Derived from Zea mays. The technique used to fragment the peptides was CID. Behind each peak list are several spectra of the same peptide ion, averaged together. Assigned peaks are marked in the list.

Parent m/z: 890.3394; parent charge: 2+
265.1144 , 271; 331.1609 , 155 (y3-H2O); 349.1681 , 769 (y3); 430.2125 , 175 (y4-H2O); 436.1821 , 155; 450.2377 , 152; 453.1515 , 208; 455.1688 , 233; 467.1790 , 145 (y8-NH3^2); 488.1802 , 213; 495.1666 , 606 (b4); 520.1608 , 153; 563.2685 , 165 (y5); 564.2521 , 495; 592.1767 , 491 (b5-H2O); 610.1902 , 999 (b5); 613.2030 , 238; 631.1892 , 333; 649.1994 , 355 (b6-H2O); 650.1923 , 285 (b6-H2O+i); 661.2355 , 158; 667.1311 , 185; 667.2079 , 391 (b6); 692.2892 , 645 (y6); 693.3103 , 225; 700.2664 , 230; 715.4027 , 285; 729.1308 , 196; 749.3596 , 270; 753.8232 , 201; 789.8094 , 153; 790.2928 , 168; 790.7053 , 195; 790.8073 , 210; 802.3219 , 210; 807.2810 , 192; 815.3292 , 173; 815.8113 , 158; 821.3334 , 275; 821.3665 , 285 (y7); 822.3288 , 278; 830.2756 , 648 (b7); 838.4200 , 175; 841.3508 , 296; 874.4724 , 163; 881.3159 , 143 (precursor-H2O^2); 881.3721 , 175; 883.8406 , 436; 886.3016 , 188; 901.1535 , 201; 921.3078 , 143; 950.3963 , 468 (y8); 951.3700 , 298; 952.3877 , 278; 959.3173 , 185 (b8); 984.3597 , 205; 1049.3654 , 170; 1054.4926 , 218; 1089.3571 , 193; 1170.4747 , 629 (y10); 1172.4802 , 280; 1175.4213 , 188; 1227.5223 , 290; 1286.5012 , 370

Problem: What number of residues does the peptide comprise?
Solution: 15 residues.

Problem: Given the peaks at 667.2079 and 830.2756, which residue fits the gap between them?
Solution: Observed difference: 163.0677. Matching residue: tyrosine (Y). Residue mass: 163.0633.

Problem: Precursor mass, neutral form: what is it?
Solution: 1778.664 Da, calculated as (m/z − 1.00728) × 2.

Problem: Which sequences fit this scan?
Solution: SDYEDGYEEEDVN[Deamidated]SK (prob. 99%)

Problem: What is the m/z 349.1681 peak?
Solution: You are looking at y3 at m/z 349.1681, which corresponds to the last 3 residues (NSK), charge 1+.

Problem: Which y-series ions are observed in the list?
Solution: y3, y5, y6, y7, y8 and y10.

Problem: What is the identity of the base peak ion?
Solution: The peak at m/z 610.1902 comes from b5, that is, the first 5 residues (SDYED), charge 1+.

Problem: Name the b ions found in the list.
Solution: b4, b5, b6, b7 and b8.